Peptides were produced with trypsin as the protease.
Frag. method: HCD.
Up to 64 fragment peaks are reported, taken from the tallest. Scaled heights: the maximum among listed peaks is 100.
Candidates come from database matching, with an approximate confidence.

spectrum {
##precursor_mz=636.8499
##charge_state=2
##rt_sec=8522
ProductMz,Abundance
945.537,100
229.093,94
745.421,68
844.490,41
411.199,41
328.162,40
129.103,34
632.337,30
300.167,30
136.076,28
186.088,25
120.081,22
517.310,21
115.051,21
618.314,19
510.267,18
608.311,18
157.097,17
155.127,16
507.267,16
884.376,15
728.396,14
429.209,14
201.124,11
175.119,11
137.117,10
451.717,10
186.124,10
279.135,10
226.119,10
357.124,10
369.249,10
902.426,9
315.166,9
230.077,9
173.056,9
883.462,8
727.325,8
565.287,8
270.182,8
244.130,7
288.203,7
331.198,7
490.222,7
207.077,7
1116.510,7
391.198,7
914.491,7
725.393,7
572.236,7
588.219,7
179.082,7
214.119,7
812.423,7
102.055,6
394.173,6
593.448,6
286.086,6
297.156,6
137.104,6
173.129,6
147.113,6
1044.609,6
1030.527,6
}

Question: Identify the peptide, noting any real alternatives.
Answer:
1) [Carbamyl]-ANVTVLDTQIR | high, 99%

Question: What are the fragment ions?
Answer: 115.051: b1, 173.129: internal VT-CO, 175.119: y1, 186.124: internal NV-CO, 201.124: internal VT, 214.119: internal NV, 229.093: b2, 288.203: y2, 297.156: internal NVT-H2O, 300.167: a3, 315.166: internal NVT, 328.162: b3, 411.199: b4-H2O, 429.209: b4, 510.267: b5-H2O, 517.310: y4, 632.337: y5, 728.396: y6-NH3, 745.421: y6, 844.490: y7, 945.537: y8, 1044.609: y9

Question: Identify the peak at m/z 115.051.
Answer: The ion at m/z 115.051 is b1, corresponding to the first residue (A), charge 1+.